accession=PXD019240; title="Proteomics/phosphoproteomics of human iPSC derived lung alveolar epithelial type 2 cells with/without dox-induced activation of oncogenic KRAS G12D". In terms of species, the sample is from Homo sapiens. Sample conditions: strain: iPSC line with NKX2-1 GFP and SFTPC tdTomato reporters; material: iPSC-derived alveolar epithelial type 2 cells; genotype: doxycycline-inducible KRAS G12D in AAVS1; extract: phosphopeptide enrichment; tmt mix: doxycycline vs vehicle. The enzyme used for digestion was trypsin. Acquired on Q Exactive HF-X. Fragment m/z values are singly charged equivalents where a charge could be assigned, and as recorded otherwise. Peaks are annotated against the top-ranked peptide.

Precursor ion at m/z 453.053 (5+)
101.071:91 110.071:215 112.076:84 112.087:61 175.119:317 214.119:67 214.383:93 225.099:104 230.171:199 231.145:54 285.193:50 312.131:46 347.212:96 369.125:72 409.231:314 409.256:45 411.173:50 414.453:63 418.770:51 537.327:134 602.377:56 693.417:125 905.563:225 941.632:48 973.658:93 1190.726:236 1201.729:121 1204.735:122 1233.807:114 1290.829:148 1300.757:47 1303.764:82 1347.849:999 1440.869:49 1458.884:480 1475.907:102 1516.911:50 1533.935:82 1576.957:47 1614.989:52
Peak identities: 175.119 = y1+, 1233.807 = y7+, 1290.829 = y8+, 1347.849 = y9+, 1475.907 = y10+, 1576.957 = y11+, 973.658 = y4-NH3+, 1458.884 = y10-NH3+, 225.099 = int SH, 312.131 = int SSH, 101.071 = immonium Q, 110.071 = immonium H, 112.087 = immonium R-NH3, 230.171 = cleaved tag
Peptide matches:
1. ASSHSSQTQGGGSVTK(+229.16)K(+229.16)R (prob. 90%)
Formula: C87[13C]8H163N29[15N]2O32 | Bond coverage: 6 of 17 | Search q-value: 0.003